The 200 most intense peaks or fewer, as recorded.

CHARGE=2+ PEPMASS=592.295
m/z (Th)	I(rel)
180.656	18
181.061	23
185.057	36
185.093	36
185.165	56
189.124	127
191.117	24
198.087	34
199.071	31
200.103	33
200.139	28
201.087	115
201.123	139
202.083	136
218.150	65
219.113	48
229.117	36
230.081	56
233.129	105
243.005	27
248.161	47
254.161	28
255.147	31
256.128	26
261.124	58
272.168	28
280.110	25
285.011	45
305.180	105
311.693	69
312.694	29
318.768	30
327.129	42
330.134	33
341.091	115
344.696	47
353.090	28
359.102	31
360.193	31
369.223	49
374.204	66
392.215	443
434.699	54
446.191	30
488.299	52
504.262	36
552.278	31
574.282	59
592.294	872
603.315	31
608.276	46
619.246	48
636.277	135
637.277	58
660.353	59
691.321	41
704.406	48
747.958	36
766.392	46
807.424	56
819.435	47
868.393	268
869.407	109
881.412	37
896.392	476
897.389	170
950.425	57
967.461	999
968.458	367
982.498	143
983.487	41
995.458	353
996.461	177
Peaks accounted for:
m/z 185.06: b2-NH3
m/z 189.12: y2
m/z 202.08: b2
m/z 360.19: PYV internal
m/z 592.29: precursor++
m/z 608.28: a5
m/z 619.25: b5-NH3
m/z 636.28: b5
m/z 637.28: b5 M+1
m/z 704.41: y6
m/z 819.44: y7
m/z 868.39: a7
m/z 896.39: b7
m/z 897.39: b7 M+1
m/z 967.46: a8
m/z 968.46: a8 M+1
m/z 982.50: y8
m/z 995.46: b8
m/z 996.46: b8 M+1
Interpretation: SNYDRPYVIG
ID confidence: very strong, 99%
Other contenders: none found
PTMs: none
Theoretical neutral mass: 1182.5669 Da
Bond coverage: 6 of 9
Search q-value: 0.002
Precursor neutral mass: 1182.575 Da
Cleavage: one end was not made by the enzyme
Stretches of unproven order: S1-N2, P6-Y7, I9-G10

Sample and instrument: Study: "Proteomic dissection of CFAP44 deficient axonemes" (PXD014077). Sample from Leishmania mexicana MHOM/GT/2001/U1103. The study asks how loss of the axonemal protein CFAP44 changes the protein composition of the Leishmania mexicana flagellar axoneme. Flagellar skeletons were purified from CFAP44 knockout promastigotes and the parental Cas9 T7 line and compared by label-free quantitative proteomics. Recorded for this sample: strain: MHOM/GT/2001/U1103 Cas9 T7; material: flagellar skeletons (axonemes) of promastigotes; genotype: parental (Cas9 T7); extract: detergent- and salt-insoluble flagellar skeleton fraction. Proteins were digested with trypsin. Peptides were fragmented with HCD and the spectra were recorded on Q Exactive.